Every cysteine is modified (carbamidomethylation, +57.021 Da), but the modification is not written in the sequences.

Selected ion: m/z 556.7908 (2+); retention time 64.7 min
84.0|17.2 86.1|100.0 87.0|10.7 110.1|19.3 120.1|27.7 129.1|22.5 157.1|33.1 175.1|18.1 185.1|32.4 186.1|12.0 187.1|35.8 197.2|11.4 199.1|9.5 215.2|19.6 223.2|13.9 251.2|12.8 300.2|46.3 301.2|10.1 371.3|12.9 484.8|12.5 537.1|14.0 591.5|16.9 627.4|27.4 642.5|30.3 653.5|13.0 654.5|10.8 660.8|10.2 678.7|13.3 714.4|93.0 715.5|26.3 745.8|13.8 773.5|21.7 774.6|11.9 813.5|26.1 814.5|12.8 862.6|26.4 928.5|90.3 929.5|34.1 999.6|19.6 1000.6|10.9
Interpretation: LADVSASFFR (99%)
Elemental formula: C51H77N13O15
Backbone bonds with an ion: 6 of 9
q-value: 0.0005
Taxon: Toxoplasma gondii
Peaks accounted for: 714.4 (y6), 928.5 (y8), 300.2 (b3), 929.5 (y8 isotope), 157.1 (a2 or y1-18), 185.1 (b2), 120.1 (imm. F), 627.4 (y5), 715.5 (y6 isotope), 813.5 (y7), 773.5 (b8-18), 999.6 (y9), 175.1 (y1), 371.3 (a4), 814.5 (y7 isotope), 774.6 (b8-18 isotope), 1000.6 (y9 isotope)

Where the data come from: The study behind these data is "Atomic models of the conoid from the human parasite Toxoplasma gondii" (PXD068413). Sample origin: Toxoplasma gondii. Cleaved with trypsin. Instrument: Orbitrap Eclipse. Fragment m/z values are accurate only to about 0.5.